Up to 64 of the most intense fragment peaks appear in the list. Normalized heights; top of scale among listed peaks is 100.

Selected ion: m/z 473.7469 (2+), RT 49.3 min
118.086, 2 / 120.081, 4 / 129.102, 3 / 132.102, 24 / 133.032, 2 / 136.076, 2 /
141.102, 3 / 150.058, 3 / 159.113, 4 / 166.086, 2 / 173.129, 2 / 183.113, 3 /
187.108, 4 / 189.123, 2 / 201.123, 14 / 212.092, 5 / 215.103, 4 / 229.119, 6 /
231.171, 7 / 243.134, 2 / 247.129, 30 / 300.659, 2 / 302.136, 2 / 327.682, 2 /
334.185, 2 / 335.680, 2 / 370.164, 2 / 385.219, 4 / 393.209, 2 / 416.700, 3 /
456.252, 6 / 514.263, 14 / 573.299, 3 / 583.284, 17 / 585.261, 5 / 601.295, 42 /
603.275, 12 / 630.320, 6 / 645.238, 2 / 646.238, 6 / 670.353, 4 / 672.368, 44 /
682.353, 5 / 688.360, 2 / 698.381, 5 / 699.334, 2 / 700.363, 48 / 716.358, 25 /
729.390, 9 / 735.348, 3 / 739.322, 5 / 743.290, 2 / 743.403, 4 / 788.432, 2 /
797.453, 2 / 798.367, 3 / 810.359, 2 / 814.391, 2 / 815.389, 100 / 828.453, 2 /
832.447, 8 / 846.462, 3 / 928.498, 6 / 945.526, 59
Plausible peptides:
1. REVESVDL: secure
Mods: none
Error: +2.7 ppm
Matched intensity: 58%
Cleavages seen: 5 of 7
Protein match: Serum paraoxonase/arylesterase 2 (PON2, Q15165)
Species: Homo sapiens
Measured neutral mass: 945.479 Da
Residues the ladder does not order: R1-V3
Peak assignments: b7 (815.389) | b6 (700.363) | a6 (672.368) | b5 (601.295) | y2 (247.129) | y1 (132.102) | b5-18 (583.284) | b4 (514.263) | y2-18 (229.119) | b6-18 (682.353) | b3 (385.219) | int. SV-28 (159.113) | int. SV (187.108) | int. VD (215.103) | a5 (573.299) | b7-17 (798.367) | int. SVD (302.136)

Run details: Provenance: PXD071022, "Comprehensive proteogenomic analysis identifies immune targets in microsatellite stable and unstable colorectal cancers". The sample under study is from Homo sapiens. Sample conditions: material: primary tumor tissue (large intestine); clinical group: colorectal adenocarcinoma; extract: HLA class I peptides (W6/32 immunoprecipitation). Digestion: none; peptides measured without protease treatment. Which instrument? Orbitrap Ascend.